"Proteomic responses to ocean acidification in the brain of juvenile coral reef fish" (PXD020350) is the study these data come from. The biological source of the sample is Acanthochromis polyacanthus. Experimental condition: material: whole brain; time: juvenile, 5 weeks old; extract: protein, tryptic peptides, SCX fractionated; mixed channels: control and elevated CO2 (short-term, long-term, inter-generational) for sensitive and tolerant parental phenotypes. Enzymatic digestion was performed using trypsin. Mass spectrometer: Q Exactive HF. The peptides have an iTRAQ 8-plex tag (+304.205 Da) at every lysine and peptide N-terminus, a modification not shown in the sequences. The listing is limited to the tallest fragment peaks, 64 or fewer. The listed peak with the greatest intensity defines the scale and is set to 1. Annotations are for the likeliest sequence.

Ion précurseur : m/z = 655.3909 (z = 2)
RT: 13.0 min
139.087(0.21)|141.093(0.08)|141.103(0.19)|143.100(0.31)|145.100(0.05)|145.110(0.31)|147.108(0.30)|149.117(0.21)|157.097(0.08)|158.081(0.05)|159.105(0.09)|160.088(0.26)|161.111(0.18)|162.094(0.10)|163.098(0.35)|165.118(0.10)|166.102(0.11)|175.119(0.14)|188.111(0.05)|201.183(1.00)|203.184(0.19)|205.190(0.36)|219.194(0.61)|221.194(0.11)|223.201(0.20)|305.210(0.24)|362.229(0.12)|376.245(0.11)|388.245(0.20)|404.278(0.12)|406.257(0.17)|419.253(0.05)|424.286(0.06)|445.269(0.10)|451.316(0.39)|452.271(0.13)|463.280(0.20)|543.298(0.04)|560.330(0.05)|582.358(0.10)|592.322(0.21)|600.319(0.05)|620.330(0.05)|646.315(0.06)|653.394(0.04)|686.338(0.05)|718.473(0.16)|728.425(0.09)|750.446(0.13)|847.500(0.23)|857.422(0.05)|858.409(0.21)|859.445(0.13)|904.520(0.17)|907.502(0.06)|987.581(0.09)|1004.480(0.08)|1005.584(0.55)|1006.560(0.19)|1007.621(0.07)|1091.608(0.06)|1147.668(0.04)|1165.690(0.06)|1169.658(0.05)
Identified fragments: 305.210 cleaved tag | 406.257 b1 | 445.269 b2-H2O | 451.316 y1 | 463.280 b2 | 560.330 b3 | 582.358 y2 | 653.394 y3 | 728.425 b5 | 750.446 y4 | 847.500 y5 | 904.520 y6
Best match: TGPPAMK, very strong
Modifications: only the fixed ones
Chemical formula: C44[13C]14H100N14[15N]2O15S
Monoisotopic mass: 1308.7685 Da
Precursor mass error: -1.0 ppm
Cleavages seen: 6 of 6
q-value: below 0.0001
Source protein: Splicing factor proline/glutamine-rich (A0A3Q1FTV8)
Location: 240-246
Observed mass: 1308.767 Da